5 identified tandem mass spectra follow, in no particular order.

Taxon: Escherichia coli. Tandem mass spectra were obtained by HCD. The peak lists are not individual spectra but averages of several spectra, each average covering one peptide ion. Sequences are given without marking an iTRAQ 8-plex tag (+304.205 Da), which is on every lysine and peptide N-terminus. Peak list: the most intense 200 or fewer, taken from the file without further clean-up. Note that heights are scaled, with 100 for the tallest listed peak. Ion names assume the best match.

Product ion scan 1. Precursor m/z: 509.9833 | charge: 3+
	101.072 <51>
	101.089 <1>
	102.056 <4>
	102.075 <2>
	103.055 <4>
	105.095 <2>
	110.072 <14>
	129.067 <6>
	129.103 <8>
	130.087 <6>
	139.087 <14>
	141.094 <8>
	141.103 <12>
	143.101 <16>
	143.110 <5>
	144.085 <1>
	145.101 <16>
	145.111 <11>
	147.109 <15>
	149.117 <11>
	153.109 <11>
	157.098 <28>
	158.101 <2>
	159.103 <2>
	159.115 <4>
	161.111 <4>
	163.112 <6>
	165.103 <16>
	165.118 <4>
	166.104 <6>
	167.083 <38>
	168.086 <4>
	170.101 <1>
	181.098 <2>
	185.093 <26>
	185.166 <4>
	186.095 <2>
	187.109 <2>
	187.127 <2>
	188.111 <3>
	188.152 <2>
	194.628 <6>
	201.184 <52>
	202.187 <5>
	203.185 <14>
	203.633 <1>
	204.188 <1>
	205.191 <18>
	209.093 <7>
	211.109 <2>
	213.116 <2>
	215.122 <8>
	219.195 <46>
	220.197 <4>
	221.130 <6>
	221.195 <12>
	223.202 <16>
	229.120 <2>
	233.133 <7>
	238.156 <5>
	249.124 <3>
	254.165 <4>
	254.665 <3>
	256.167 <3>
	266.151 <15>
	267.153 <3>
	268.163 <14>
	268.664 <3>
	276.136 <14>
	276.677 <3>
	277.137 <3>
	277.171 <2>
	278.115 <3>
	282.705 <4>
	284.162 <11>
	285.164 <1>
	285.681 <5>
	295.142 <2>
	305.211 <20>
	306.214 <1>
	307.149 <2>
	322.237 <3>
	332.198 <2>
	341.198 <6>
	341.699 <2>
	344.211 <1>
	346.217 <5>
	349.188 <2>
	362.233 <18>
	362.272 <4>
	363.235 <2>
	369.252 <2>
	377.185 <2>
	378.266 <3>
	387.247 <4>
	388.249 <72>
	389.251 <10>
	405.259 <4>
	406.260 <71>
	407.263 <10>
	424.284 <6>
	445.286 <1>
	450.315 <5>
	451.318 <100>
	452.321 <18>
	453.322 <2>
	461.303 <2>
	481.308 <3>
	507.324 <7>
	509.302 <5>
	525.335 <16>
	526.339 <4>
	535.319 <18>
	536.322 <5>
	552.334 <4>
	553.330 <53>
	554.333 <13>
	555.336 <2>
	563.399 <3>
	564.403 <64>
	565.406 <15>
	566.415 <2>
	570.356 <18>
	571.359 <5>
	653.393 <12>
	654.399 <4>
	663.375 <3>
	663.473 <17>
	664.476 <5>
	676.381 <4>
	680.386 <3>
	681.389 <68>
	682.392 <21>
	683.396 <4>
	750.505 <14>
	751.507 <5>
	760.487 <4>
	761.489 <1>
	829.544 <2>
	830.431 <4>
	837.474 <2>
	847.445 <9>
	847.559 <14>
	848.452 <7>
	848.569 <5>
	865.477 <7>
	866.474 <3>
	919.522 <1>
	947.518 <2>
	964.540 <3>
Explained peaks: 451.318 -> y1; 564.403 -> y2; 282.705 -> y2²⁺; 663.473 -> y3; 750.505 -> y4; 847.559 -> y5; 424.284 -> y5²⁺; 406.260 -> b1; 553.330 -> b2; 681.389 -> b3; 865.477 -> b5; 964.540 -> b6; 829.544 -> y5-H2O; 535.319 -> b2-H2O; 663.375 -> b3-H2O; 947.518 -> b6-NH3; 378.266 -> a1; 525.335 -> a2; 653.393 -> a3; 837.474 -> a5; 266.151 -> int PSV-H2O; 284.162 -> int PSV; 101.072 -> immonium Q; 305.211 -> tag ion; 102.075 -> immonium Q 13C; 267.153 -> int PSV-H2O 13C; 285.164 -> int PSV 13C; 306.214 -> tag ion 13C; 407.263 -> b1 13C; 452.321 -> y1 13C; 453.322 -> y1 13C2; 526.339 -> a2 13C; 536.322 -> b2-H2O 13C; 554.333 -> b2 13C; 555.336 -> b2 13C2; 565.406 -> y2 13C; 566.415 -> y2 13C2; 654.399 -> a3 13C; 664.476 -> y3 13C; 682.392 -> b3 13C; 683.396 -> b3 13C2; 751.507 -> y4 13C; 848.569 -> y5 13C; 866.474 -> b5 13C
Top hit: TFQPSVLK
Reliability: near certain, 99%
Molecular formula: C57[13C]14H118N16[15N]2O18

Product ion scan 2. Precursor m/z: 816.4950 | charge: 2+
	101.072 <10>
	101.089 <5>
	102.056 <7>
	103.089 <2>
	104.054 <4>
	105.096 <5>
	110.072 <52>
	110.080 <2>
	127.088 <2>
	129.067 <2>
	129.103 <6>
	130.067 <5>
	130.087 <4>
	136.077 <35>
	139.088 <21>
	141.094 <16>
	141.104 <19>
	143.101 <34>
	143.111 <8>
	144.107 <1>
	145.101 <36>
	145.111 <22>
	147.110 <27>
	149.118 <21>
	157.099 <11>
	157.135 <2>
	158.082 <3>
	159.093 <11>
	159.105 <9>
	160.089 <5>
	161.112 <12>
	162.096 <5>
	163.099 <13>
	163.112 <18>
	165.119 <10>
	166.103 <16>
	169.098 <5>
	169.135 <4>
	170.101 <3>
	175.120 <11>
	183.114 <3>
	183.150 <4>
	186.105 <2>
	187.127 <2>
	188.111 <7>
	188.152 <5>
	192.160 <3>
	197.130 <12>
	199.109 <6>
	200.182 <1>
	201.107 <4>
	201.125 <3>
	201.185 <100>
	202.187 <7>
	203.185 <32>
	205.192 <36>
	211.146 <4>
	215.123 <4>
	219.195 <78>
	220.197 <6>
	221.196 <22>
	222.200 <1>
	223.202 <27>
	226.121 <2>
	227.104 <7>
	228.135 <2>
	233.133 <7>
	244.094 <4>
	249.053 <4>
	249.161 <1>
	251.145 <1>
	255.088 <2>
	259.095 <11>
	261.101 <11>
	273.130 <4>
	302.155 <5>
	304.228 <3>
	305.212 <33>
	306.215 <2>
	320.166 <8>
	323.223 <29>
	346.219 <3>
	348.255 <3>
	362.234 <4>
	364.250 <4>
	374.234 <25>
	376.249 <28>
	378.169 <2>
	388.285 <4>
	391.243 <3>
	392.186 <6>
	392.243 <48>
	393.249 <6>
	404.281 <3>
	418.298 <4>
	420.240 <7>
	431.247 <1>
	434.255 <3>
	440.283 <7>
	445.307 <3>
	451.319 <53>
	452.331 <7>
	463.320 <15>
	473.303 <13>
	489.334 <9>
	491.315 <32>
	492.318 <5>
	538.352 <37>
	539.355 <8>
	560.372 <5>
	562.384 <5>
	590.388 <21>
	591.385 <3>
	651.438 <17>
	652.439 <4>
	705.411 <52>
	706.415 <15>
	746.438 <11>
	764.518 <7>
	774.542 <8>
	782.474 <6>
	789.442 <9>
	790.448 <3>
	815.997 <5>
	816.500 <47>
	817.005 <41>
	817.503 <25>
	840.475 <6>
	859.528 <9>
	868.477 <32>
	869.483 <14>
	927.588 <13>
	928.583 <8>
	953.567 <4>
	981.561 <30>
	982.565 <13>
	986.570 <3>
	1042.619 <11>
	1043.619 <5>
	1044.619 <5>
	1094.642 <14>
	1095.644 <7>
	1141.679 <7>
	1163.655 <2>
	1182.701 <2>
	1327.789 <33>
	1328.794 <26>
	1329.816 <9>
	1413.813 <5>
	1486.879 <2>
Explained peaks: 451.319 -> y1; 538.352 -> y2; 651.438 -> y3; 764.518 -> y4; 927.588 -> y5; 1042.619 -> y6; 1141.679 -> y7; 392.243 -> b1; 491.315 -> b2; 590.388 -> b3; 705.411 -> b4; 868.477 -> b5; 981.561 -> b6; 1094.642 -> b7; 473.303 -> b2-H2O; 1163.655 -> b8-H2O; 364.250 -> a1; 463.320 -> a2; 562.384 -> a3; 840.475 -> a5; 953.567 -> a6; 816.500 -> precursor²⁺; 378.169 -> int VDY; 392.186 -> int DYL; 136.077 -> immonium Y; 305.212 -> tag ion; 306.215 -> tag ion 13C; 393.249 -> b1 13C; 492.318 -> b2 13C; 539.355 -> y2 13C; 591.385 -> b3 13C; 652.439 -> y3 13C; 706.415 -> b4 13C; 817.005 -> precursor²⁺ 13C; 817.503 -> precursor²⁺ 13C2; 869.483 -> b5 13C; 928.583 -> y5 13C; 982.565 -> b6 13C; 1043.619 -> y6 13C; 1044.619 -> y6 13C2; 1095.644 -> b7 13C
Top hit: SVVDYLISK
Reliability: near certain, 99%
Molecular formula: C61[13C]14H126N16[15N]2O21

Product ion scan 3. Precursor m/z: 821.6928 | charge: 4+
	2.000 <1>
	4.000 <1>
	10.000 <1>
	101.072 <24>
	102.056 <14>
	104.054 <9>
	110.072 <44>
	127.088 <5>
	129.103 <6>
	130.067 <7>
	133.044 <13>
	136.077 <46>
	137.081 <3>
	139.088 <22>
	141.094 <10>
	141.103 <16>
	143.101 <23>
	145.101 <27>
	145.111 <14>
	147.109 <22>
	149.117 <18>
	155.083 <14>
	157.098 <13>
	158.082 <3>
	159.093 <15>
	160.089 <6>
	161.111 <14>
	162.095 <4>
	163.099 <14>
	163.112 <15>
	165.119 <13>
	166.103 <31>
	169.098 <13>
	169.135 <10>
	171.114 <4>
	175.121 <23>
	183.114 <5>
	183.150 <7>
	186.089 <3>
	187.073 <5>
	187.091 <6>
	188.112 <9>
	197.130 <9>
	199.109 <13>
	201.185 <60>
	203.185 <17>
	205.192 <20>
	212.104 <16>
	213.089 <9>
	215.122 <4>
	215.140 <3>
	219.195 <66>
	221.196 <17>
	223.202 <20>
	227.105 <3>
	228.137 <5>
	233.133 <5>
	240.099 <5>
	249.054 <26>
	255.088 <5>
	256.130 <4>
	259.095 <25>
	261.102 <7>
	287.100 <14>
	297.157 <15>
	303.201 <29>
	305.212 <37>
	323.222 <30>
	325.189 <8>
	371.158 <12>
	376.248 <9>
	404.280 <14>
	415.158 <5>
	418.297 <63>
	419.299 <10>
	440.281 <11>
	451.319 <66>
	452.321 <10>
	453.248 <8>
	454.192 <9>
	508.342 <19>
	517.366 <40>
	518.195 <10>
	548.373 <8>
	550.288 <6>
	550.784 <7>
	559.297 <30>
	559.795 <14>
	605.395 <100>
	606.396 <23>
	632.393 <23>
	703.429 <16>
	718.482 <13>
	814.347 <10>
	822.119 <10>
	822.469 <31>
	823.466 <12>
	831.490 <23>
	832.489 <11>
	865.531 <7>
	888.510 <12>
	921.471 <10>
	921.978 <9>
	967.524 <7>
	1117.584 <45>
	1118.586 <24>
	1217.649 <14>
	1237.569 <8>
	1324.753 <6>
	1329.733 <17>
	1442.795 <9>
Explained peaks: 451.319 -> y1; 508.342 -> y2; 605.395 -> y3; 303.201 -> y3²⁺; 718.482 -> y4; 1324.753 -> y9; 921.471 -> y14²⁺; 418.297 -> b1; 517.366 -> b2; 632.393 -> b3; 703.429 -> b4; 831.490 -> b5; 888.510 -> b6; 1117.584 -> b8; 1329.733 -> b10; 256.130 -> int PGT; 287.100 -> int GND; 297.157 -> int PAQ; 371.158 -> int PGTD; 415.158 -> int QGND; 518.195 -> int PGTDM[+15.9949]; 101.072 -> immonium Q; 104.054 -> immonium M; 136.077 -> immonium Y; 305.212 -> tag ion; 137.081 -> immonium Y 13C; 419.299 -> b1 13C; 452.321 -> y1 13C; 606.396 -> y3 13C; 832.489 -> b5 13C; 921.978 -> y14²⁺ 13C; 1118.586 -> b8 13C
Top hit: IVDAQGNDVLIPGTDM[+15.9949]PAQYFLPGK
Reliability: near certain, 99%
Molecular formula: C134[13C]14H235N35[15N]2O44S

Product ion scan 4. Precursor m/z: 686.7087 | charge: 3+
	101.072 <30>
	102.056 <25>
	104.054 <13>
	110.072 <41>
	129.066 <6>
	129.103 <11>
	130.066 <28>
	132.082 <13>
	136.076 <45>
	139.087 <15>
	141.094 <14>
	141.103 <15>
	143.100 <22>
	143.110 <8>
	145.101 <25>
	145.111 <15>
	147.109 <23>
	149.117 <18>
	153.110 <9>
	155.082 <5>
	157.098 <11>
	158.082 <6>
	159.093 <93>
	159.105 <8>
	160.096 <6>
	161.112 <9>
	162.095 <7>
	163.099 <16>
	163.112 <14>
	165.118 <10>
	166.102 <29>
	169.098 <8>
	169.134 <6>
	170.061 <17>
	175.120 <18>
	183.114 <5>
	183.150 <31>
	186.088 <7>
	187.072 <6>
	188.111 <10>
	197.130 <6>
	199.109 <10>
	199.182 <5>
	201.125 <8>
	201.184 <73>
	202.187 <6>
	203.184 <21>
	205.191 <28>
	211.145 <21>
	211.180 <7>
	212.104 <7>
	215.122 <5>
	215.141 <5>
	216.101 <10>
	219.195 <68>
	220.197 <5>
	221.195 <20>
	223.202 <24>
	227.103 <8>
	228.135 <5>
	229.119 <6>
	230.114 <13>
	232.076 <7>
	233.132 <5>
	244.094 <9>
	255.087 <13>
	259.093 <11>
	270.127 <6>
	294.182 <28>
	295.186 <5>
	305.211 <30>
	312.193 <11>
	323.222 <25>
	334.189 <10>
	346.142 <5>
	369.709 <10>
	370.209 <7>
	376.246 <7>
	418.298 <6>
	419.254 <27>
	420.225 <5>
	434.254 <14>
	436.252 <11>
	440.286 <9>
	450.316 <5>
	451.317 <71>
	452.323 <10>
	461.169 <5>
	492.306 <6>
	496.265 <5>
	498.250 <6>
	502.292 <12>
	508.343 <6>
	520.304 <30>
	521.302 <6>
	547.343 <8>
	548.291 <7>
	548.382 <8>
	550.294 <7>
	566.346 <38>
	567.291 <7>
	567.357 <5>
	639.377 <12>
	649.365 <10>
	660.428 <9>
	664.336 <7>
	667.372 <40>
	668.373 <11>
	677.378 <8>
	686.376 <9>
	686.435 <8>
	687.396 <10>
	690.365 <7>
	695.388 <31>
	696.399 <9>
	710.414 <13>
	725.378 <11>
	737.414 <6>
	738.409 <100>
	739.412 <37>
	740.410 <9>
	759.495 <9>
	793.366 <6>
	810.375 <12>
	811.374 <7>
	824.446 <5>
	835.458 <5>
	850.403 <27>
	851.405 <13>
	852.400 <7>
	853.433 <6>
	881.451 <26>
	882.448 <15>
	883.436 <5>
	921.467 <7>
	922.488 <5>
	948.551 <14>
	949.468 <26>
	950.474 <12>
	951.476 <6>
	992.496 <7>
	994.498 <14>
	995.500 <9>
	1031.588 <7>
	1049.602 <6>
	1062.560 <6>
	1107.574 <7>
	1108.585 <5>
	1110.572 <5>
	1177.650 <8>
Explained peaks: 451.317 -> y1; 566.346 -> y2; 695.388 -> y3; 1110.572 -> y6; 419.254 -> b1; 520.304 -> b2; 667.372 -> b3; 738.409 -> b4; 835.458 -> b5; 948.551 -> b6; 1049.602 -> b7; 1177.650 -> b8; 677.378 -> y3-H2O; 992.496 -> y5-NH3; 496.265 -> y5-H2O²⁺; 502.292 -> b2-H2O; 649.365 -> b3-H2O; 1031.588 -> b7-H2O; 492.306 -> a2; 639.377 -> a3; 710.414 -> a4; 294.182 -> int PLT-H2O; 312.193 -> int PLT; 101.072 -> immonium Q; 102.056 -> immonium E; 159.093 -> immonium W; 305.211 -> tag ion; 160.096 -> immonium W 13C; 295.186 -> int PLT-H2O 13C; 452.323 -> y1 13C; 521.302 -> b2 13C; 567.357 -> y2 13C; 668.373 -> b3 13C; 696.399 -> y3 13C; 739.412 -> b4 13C; 740.410 -> b4 13C2
Top hit: NTFAPLTQWEDK
Reliability: near certain, 99%
Molecular formula: C80[13C]14H144N22[15N]2O27

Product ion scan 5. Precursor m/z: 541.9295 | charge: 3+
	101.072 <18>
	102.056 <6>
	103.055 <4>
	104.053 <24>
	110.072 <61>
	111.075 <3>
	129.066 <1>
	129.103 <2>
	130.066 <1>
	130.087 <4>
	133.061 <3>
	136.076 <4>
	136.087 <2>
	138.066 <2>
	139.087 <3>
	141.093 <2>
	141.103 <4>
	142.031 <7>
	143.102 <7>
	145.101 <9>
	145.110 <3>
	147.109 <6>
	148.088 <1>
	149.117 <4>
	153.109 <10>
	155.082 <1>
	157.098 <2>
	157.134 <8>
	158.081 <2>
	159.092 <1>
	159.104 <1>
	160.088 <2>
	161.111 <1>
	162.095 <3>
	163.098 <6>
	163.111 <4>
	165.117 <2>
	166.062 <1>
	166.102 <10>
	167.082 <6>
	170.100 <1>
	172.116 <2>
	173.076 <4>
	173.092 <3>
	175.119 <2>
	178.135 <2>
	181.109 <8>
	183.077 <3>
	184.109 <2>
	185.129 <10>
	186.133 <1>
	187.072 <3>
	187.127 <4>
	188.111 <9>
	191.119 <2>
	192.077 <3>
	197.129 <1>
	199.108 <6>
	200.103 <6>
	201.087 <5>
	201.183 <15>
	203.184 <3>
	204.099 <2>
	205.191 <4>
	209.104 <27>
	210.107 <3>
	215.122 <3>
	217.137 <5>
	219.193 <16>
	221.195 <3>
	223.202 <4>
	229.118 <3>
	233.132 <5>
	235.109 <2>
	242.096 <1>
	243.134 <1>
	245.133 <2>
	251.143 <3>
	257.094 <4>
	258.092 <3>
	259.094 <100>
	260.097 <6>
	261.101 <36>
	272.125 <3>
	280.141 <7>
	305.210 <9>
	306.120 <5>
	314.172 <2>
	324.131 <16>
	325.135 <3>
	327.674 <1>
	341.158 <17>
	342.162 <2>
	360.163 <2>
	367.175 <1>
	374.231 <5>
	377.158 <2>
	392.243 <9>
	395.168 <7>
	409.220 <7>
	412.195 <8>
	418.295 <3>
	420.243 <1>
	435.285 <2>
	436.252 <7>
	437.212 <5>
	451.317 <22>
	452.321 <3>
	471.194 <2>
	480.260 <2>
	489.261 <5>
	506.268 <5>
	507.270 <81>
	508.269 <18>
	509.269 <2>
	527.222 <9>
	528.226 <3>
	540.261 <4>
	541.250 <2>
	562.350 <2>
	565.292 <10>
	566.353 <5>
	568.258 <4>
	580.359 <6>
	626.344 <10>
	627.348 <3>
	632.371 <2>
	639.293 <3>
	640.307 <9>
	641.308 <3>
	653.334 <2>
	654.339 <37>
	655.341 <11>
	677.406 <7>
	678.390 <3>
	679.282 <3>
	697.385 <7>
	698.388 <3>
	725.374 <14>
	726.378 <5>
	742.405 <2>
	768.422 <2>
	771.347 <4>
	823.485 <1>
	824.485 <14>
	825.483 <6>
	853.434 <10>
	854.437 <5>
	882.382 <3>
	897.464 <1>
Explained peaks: 133.061 -> y1; 204.099 -> y2; 341.158 -> y3; 412.195 -> y4; 527.222 -> y5; 640.307 -> y6; 771.347 -> y7; 392.243 -> b1; 507.270 -> b2; 654.339 -> b3; 725.374 -> b4; 853.434 -> b5; 187.072 -> y2-NH3; 324.131 -> y3-NH3; 395.168 -> y4-NH3; 882.382 -> y8-NH3; 489.261 -> b2-H2O; 626.344 -> a3; 697.385 -> a4; 280.141 -> int AHA; 360.163 -> int MLD; 437.212 -> int LDAH; 101.072 -> immonium Q; 104.053 -> immonium M; 110.072 -> immonium H; 305.210 -> tag ion; 111.075 -> immonium H 13C; 325.135 -> y3-NH3 13C; 342.162 -> y3 13C; 508.269 -> b2 13C; 509.269 -> b2 13C2; 528.226 -> y5 13C; 627.348 -> a3 13C; 641.308 -> y6 13C; 655.341 -> b3 13C; 698.388 -> a4 13C; 726.378 -> b4 13C; 854.437 -> b5 13C
Top hit: SDFAQMLDAHAN
Reliability: near certain, 99%
Molecular formula: C62[13C]7H106N19[15N]O23S